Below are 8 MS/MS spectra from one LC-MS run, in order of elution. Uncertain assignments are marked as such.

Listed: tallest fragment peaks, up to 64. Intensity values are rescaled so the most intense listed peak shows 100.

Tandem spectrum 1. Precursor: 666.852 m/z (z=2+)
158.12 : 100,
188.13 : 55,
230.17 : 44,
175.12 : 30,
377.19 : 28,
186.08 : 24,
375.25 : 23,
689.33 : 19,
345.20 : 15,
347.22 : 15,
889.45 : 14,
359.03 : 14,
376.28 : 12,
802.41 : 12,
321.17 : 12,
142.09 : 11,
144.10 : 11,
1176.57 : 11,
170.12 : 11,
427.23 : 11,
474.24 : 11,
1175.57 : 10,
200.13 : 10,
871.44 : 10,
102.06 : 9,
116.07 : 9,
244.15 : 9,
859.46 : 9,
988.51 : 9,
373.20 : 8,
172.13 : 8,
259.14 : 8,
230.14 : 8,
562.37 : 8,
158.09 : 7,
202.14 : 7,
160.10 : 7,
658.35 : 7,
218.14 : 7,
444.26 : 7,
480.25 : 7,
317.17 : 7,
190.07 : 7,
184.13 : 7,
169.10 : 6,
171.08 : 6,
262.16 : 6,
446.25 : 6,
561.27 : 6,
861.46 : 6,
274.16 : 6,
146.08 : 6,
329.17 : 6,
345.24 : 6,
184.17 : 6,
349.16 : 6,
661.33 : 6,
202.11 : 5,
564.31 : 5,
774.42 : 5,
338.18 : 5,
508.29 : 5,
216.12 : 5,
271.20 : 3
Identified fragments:
* 102.06 = imm. E
* 158.09 = y1-NH3
* 175.12 = y1
* 230.17 = intact tag
* 259.14 = y2-NH3
* 345.20 = b1
* 427.23 = y4-NH3
* 444.26 = y4
* 446.25 = a2
* 474.24 = b2
* 561.27 = b3
* 661.33 = a4
* 689.33 = b4
* 774.42 = a5
* 802.41 = b5
* 859.46 = y8
* 871.44 = b6-H2O
* 889.45 = b6
* 988.51 = y9
Best match: (tmt)-DESQLSPATR
Certainty: 99%
Also possible: -
Theoretical neutral mass: 1331.6884 Da
From protein: Plectin (Plec, Q9QXS1)
Residues the ladder does not order: P7-T9

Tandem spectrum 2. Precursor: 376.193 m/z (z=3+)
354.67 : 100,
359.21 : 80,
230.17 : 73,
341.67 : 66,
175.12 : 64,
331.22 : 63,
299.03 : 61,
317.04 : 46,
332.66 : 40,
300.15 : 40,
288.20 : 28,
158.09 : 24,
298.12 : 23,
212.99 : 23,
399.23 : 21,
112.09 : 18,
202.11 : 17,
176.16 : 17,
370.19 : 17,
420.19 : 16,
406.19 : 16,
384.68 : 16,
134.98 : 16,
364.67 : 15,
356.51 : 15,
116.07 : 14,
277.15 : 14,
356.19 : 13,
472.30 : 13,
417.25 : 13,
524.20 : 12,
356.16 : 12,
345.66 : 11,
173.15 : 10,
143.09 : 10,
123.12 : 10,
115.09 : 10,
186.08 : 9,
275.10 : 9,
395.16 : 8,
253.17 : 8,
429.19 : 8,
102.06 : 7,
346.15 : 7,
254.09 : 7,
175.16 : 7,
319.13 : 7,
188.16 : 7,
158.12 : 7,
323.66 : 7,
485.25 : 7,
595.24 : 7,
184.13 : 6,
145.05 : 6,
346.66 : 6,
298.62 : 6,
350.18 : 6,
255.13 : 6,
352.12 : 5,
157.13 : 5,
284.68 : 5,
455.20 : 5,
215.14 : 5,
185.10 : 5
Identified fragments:
* 102.06 = imm. E
* 112.09 = imm. R-NH3
* 158.09 = y1-NH3
* 175.12 = y1
* 230.17 = intact tag
* 288.20 = y2
* 319.13 = y5-H2O++
* 331.22 = a1
* 352.12 = int. LAE(ca)
* 359.21 = b1
* 370.19 = precursor-H2O+++
* 384.68 = y6++
* 399.23 = y3-H2O
* 417.25 = y3
* 472.30 = b2
Best match: (tmt)-ELAEELR with a calcium ion in place of two protons (+37.947 Da) (unlocalised)
Certainty: 90%
Also possible: -

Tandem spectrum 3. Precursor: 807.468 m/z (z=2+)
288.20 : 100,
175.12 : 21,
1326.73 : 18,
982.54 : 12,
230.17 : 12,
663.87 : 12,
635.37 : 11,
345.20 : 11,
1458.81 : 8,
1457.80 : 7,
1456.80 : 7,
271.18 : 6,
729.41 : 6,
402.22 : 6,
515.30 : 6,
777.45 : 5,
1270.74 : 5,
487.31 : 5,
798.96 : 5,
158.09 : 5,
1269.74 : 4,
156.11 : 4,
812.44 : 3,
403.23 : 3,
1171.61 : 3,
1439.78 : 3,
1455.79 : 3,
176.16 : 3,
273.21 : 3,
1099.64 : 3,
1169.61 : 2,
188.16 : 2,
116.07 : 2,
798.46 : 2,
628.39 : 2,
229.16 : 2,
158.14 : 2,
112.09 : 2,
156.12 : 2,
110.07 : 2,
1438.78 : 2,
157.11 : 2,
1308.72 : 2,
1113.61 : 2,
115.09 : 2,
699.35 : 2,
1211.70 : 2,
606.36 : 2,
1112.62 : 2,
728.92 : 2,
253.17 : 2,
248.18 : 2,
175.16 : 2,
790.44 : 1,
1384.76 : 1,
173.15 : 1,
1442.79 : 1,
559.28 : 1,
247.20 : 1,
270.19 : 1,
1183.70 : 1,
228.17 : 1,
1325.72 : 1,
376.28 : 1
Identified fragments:
* 112.09 = imm. R-NH3
* 157.11 = y1-H2O
* 158.09 = y1-NH3
* 175.12 = y1
* 230.17 = intact tag
* 270.19 = y2-H2O
* 271.18 = y2-NH3
* 288.20 = y2
* 345.20 = b1
* 402.22 = b2
* 403.23 = y3
* 487.31 = a3
* 515.30 = b3
* 606.36 = b7++
* 628.39 = b4
* 635.37 = y9++
* 663.87 = b8++
* 699.35 = int. D(-h2o)K(tmt)ED
* 798.46 = precursor-H2O++
* 798.96 = precursor-NH3++
* 1099.64 = y7
* 1183.70 = a7
* 1211.70 = b7
* 1269.74 = y9
* 1270.74 = y9 isotope
* 1308.72 = b8-H2O
* 1326.73 = b8
Best match: (tmt)-DGIID(-h2o)K(tmt)EDLR
Certainty: 80%
Also possible: (tmt)-DGIIDK(tmt)E(-h2o)DLR, 10%

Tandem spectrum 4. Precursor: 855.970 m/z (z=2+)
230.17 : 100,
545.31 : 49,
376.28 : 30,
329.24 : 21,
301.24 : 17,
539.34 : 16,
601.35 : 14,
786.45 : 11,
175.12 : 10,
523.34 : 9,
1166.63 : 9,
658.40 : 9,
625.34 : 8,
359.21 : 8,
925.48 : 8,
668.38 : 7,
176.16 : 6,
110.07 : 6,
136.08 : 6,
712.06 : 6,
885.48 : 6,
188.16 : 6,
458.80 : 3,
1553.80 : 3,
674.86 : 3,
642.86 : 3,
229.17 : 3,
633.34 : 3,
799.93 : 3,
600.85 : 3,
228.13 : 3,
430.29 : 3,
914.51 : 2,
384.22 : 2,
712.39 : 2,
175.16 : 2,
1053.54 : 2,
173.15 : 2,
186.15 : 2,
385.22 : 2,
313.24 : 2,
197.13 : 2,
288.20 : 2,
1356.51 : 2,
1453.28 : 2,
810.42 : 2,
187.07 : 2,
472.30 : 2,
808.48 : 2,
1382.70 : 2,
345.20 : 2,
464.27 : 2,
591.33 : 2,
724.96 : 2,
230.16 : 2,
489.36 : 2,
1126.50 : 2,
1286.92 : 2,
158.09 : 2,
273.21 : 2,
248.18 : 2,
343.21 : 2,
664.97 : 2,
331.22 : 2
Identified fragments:
* 136.08 = imm. Y
* 187.07 = int. GE
* 230.17 = intact tag
* 301.24 = a1
* 329.24 = b1
* 376.28 = y1
* 430.29 = b2
* 539.34 = y2
* 545.31 = b3
* 658.40 = b4
* 668.38 = y3
* 786.45 = b5
* 914.51 = b7
* 925.48 = y6
* 1053.54 = y7
* 1166.63 = y8
* 1382.70 = y10
Best match: (tmt)-VTDLQAGEEYK(tmt)
Certainty: 99%
Also possible: -
Theoretical neutral mass: 1709.9242 Da
From protein: Titin (Ttn, A2ASS6)
Residues the ladder does not order: A6-G7

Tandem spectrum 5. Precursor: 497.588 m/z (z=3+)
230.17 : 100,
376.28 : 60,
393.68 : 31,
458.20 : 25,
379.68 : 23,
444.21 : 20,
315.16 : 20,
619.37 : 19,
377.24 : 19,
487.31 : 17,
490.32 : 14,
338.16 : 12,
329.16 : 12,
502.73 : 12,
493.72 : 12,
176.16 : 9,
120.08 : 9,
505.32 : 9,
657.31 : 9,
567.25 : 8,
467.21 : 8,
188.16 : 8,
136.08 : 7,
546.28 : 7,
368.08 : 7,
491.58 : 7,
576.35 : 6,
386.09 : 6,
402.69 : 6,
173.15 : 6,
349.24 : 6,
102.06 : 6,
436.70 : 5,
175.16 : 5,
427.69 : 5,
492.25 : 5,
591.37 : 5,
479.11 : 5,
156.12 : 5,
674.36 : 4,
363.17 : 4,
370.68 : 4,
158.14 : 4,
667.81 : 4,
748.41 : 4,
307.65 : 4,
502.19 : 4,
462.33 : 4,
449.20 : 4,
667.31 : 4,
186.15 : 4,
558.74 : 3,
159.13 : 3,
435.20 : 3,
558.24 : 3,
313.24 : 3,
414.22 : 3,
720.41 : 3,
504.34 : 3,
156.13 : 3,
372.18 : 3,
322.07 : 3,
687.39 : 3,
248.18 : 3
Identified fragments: no ion series assigned
Best match: not identified

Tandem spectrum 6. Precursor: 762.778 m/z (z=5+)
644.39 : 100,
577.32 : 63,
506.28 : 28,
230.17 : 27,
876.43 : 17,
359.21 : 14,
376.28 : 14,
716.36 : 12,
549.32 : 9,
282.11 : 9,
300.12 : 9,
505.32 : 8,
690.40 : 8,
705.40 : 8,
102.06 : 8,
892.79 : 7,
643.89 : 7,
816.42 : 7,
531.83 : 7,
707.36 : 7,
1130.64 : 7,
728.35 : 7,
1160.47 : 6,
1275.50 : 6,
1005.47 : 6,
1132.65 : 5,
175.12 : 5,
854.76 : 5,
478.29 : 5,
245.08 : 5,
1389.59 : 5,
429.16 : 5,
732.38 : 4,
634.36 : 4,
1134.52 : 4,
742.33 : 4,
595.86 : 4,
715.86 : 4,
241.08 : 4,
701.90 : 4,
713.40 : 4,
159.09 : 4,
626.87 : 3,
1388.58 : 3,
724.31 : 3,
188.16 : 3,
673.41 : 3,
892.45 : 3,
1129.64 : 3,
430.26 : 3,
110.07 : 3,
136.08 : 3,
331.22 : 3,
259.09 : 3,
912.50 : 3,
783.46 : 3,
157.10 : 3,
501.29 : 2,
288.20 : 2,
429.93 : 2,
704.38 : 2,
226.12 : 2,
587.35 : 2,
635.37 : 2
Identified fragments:
* 102.06 = imm. E
* 110.07 = imm. H
* 136.08 = imm. Y
* 159.09 = imm. W
* 226.12 = int. PQ
* 230.17 = intact tag
* 241.08 = int. EE-H2O
* 245.08 = int. DE
* 259.09 = int. EE
* 282.11 = int. PSD-H2O
* 300.12 = int. PSD
* 331.22 = a1
* 359.21 = b1
* 376.28 = y1
* 429.16 = int. PSDE
* 429.93 = y7+++
* 430.26 = y7+++ isotope
* 478.29 = a2
* 505.32 = y2
* 506.28 = b2
* 531.83 = y5++
* 549.32 = a3
* 577.32 = b3
* 587.35 = y6-NH3++
* 595.86 = y6++
* 634.36 = y3
* 644.39 = y7++
* 701.90 = y8++
* 705.40 = y4
* 783.46 = int. PQK(tmt)AE
* 816.42 = y16+++
* 854.76 = y17+++
* 876.43 = b6
* 892.45 = y18+++
* 892.79 = y18+++ isotope
* 912.50 = int. PQK(tmt)AEE
* 1005.47 = b7
* 1134.52 = b8
Best match: (tmt)-EFAPSDEELDSYRHGEEWDPQK(tmt)AEEK(tmt) selected as M+1
Certainty: 99%
Also possible: -
Theoretical neutral mass: 3807.8473 Da
From protein: Sperm-associated antigen 7 (Spag7, Q7TNE3)
Residues the ladder does not order: P4-D6, S11-W18

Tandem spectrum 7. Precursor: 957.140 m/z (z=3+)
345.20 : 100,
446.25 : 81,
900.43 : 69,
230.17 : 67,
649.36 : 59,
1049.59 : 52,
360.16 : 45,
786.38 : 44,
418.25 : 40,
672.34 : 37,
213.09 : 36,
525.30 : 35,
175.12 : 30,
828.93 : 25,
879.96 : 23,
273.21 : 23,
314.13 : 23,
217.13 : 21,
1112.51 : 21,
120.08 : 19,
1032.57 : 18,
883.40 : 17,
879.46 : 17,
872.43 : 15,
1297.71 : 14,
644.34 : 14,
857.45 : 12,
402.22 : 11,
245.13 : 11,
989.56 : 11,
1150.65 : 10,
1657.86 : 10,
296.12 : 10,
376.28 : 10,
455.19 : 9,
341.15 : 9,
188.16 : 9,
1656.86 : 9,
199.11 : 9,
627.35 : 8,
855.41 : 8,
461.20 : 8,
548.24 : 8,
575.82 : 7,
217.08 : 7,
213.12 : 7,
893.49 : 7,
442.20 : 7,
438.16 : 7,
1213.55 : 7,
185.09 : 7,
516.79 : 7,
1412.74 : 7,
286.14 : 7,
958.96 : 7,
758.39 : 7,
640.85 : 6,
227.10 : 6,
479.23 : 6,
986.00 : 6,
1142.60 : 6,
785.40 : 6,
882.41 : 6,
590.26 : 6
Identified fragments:
* 120.08 = imm. F
* 175.12 = y1
* 185.09 = int. PD-CO
* 199.11 = int. TP
* 213.09 = int. PD
* 217.08 = int. DT
* 217.13 = int. PF-CO
* 227.10 = int. PE
* 230.17 = intact tag
* 245.13 = int. PF
* 296.12 = int. PDT-H2O
* 314.13 = int. PDT
* 341.15 = int. PEN
* 345.20 = b1
* 360.16 = int. PFD
* 418.25 = a2
* 446.25 = b2
* 455.19 = int. PENN
* 461.20 = int. DTPF
* 516.79 = y6-NH3++
* 525.30 = y6++
* 575.82 = y7++
* 644.34 = a4
* 649.36 = y8++
* 672.34 = b4
* 758.39 = a5
* 786.38 = b5
* 828.93 = y11++
* 872.43 = a6
* 879.46 = y12++
* 879.96 = y12++ isotope
* 882.41 = b6-H2O
* 883.40 = b6-NH3
* 900.43 = b6
* 1032.57 = y6-NH3
* 1049.59 = y6
* 1112.51 = b8
* 1150.65 = y7
* 1213.55 = b9
* 1297.71 = y8
* 1412.74 = y9
* 1656.86 = y11
* 1657.86 = y11 isotope
Best match: (tmt)-DTPENNPDTPFDFTPE(me)NYK(tmt)R
Certainty: 85%
Also possible: another sequence or form, 15%
Theoretical neutral mass: 2868.3972 Da
From protein: NADH dehydrogenase [ubiquinone] flavoprotein 2, mitochondrial (Ndufv2, Q9D6J6)
Residues the ladder does not order: P3-E4, P7-D8, P10-F11, P15-K19

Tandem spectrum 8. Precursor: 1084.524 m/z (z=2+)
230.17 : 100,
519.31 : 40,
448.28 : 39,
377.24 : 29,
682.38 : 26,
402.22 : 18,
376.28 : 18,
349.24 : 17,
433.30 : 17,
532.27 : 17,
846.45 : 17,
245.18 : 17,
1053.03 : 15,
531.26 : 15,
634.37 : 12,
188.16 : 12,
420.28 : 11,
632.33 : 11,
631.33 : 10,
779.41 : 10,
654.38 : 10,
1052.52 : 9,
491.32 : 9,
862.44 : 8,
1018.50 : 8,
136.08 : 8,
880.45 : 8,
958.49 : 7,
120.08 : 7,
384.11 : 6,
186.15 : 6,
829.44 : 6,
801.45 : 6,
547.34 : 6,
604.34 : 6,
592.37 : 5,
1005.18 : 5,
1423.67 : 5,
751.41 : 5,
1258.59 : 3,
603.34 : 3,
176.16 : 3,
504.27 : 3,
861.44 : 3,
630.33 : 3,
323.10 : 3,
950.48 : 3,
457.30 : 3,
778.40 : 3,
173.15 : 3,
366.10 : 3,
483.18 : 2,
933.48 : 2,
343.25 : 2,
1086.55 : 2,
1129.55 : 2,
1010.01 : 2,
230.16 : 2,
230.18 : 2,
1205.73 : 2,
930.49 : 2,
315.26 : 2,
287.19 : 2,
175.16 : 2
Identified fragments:
* 120.08 = imm. F
* 136.08 = imm. Y
* 230.17 = intact tag
* 349.24 = a1
* 376.28 = y1
* 377.24 = b1
* 420.28 = a2
* 433.30 = y2
* 448.28 = b2
* 491.32 = a3
* 519.31 = b3
* 547.34 = y3
* 634.37 = y4
* 654.38 = a4
* 682.38 = b4
* 801.45 = a5
* 829.44 = b5
* 846.45 = y6-CH4SO
* 930.49 = a6
* 958.49 = b6
* 1018.50 = y8-CH4SO
* 1052.52 = precursor-CH4SO++
* 1053.03 = precursor-CH4SO++ isotope
* 1086.55 = b7
* 1258.59 = b9
Best match: (tmt)-FAAYFQ(deam)QGDM(ox)ESNGK(tmt)
Certainty: 95%
Also possible: -
Theoretical neutral mass: 2167.0298 Da
From protein: Glucose-6-phosphate isomerase (Gpi, P06745)
Residues the ladder does not order: G8-D9, M10-E11

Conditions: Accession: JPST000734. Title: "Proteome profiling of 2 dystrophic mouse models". The sample originates from Mus musculus. Recorded for this sample: strain: C57BL/6 background; material: tibialis anterior muscle; health: mixed: healthy and Duchenne muscular dystrophy models; time: 16 weeks of age; multiplexed genotypes: wild type, mdx, mdx52 (3 mice each); fraction: IEF fraction 28. Proteins were proteolysed with trypsin. The instrument in this experiment was Q Exactive; ions were fragmented by HCD.